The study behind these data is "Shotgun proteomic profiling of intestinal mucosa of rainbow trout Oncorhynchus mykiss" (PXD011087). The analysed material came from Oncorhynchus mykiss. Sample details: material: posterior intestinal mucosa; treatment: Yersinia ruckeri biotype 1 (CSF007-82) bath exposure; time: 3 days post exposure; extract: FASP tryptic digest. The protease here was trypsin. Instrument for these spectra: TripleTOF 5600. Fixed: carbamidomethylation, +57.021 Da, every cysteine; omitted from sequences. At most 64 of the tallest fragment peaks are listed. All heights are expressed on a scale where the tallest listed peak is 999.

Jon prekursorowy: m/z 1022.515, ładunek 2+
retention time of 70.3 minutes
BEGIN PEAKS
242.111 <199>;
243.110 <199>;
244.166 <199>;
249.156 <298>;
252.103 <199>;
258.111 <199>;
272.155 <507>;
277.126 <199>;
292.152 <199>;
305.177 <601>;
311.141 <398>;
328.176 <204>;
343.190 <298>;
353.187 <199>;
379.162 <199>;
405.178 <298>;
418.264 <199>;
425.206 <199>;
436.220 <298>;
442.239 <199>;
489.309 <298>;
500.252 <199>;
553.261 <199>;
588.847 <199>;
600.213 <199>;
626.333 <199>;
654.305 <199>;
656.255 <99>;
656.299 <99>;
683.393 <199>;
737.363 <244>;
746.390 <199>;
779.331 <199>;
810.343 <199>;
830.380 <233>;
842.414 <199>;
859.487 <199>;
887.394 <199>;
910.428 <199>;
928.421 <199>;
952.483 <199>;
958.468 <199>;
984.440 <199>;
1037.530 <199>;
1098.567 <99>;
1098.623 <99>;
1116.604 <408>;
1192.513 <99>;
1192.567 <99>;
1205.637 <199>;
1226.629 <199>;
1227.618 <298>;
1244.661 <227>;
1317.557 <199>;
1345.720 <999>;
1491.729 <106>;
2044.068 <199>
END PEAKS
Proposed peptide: SAIYTYTQEQLEQALASK - very strong
Modifications: none | Bonds covered: 9 of 17 | Neutral mass: 2043.015 Da
Fragment annotation:
BEGIN PEAKS
242.111 <199> [?];
243.110 <199> [?];
244.166 <199> [a3];
249.156 <298> [?];
252.103 <199> [?];
258.111 <199> [?];
272.155 <507> [b3];
277.126 <199> [?];
292.152 <199> [?];
305.177 <601> [y3];
311.141 <398> [?];
328.176 <204> [?];
343.190 <298> [?];
353.187 <199> [?];
379.162 <199> [?];
405.178 <298> [?];
418.264 <199> [y4];
425.206 <199> [?];
436.220 <298> [?];
442.239 <199> [?];
489.309 <298> [y5];
500.252 <199> [?];
553.261 <199> [?];
588.847 <199> [?];
600.213 <199> [?];
626.333 <199> [?];
654.305 <199> [?];
656.255 <99> [?];
656.299 <99> [?];
683.393 <199> [?];
737.363 <244> [?];
746.390 <199> [y7];
779.331 <199> [?];
810.343 <199> [?];
830.380 <233> [?];
842.414 <199> [?];
859.487 <199> [y8];
887.394 <199> [?];
910.428 <199> [b8-18];
928.421 <199> [?];
952.483 <199> [?];
958.468 <199> [?];
984.440 <199> [?];
1037.530 <199> [?];
1098.567 <99> [y10-18];
1098.623 <99> [?];
1116.604 <408> [y10];
1192.513 <99> [?];
1192.567 <99> [?];
1205.637 <199> [?];
1226.629 <199> [y11-18];
1227.618 <298> [y11-17];
1244.661 <227> [y11];
1317.557 <199> [?];
1345.720 <999> [y12];
1491.729 <106> [y13-17];
2044.068 <199> [?]
END PEAKS